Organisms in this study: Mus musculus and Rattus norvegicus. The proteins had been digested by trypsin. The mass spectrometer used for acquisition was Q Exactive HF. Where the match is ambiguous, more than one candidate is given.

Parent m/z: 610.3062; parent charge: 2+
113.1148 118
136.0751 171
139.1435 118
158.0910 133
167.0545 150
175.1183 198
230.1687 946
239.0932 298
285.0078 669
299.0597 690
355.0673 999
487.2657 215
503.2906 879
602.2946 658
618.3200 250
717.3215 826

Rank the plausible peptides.
(tmt)-QEDDLNTR
Assignment confidence: 0.98

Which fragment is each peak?
- y1-NH3, 158.0910
- y1, 175.1183
- whole tag, 230.1687
- b2, 487.2657
- y4, 503.2906
- b3, 602.2946
- y5, 618.3200
- b4, 717.3215

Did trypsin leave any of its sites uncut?
Missed sites: 0.

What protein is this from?
Complement C1s subcomponent (C1s, Q6P6T1, Rattus norvegicus), residues 516 to 523.

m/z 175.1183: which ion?
The peak at m/z 175.1183 is assigned to y1, which represents the last residue (R), charge 1+.

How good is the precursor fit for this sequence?
Taking 610.3094 as the calculated m/z, the error equals -5.3 ppm.